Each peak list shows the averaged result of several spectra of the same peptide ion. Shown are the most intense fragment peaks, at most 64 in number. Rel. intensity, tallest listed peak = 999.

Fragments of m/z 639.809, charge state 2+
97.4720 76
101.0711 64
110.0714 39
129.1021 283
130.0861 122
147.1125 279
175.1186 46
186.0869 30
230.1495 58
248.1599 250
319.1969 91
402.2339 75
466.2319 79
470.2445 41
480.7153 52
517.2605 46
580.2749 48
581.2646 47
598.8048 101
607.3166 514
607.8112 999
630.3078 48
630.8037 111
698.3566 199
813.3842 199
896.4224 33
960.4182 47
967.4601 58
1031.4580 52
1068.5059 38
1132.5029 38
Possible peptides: {"ANQRLDN[Deamidated]M[Oxidation]ATK": "99%"}
Theoretical neutral mass: 1277.6034 Da | Bonds covered: 7 of 10 | Source protein: Major outer membrane lipoprotein Lpp (lpp, P69776) | Residues: 65-75 | Protein's organism: Escherichia coli | Residues the ladder does not order: A1-N2, Q3-R4, L5-D6
Peak identities: 101.0711 [immonium Q] | 129.1021 [y1-H2O] | 130.0861 [y1-NH3] | 147.1125 [y1] | 186.0869 [b2] | 230.1495 [y2-H2O] | 248.1599 [y2] | 319.1969 [y3] | 402.2339 [y4-CH4SO] | 466.2319 [y4] | 470.2445 [b4] | 480.7153 [b8(2+)] | 517.2605 [y5-CH4SO] | 581.2646 [y5] | 607.8112 [precursor-CH4SO(2+)] | 630.8037 [precursor-H2O(2+)] | 698.3566 [b6] | 813.3842 [b7] | 896.4224 [b8-CH4SO] | 960.4182 [b8] | 967.4601 [b9-CH4SO] | 1031.4580 [b9] | 1068.5059 [b10-CH4SO] | 1132.5029 [b10]

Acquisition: The sample derives from Escherichia coli. These are HCD spectra.